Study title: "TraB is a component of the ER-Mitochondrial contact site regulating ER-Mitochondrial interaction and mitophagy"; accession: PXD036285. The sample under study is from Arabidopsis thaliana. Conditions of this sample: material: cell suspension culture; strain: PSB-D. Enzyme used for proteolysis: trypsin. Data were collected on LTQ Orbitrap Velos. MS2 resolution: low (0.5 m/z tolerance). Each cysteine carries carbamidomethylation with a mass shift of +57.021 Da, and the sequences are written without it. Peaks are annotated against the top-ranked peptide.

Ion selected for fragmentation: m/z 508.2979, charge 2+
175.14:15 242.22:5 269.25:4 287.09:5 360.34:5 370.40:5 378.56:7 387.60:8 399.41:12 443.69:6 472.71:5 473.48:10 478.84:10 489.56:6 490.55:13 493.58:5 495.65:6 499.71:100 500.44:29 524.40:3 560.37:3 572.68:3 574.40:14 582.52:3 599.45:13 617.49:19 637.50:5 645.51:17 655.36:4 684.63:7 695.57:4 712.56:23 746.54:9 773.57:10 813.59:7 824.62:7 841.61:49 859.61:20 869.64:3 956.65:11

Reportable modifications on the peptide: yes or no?
No, none to report.

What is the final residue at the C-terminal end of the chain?
That is arginine (R).

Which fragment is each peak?
y1 +R (175.14), y5 (617.49), y6 +E (746.54), y7 +I (859.61), b3 +RIE (399.41), b5 +SL (599.45), b6 +I (712.56), b7 +E (841.61), b5-17 (582.52), b6-17 (695.57), b7-17 (824.62), a2 (242.22), a6 (684.63), a7 (813.59), parent-18(2+) (499.71)

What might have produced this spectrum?
RIESLIER
Confidence: 0.99

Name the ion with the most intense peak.
At m/z 499.71 the ion is parent-18(2+), which denotes the whole peptide after loss of water.

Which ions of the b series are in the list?
b3, b5, b6 and b7.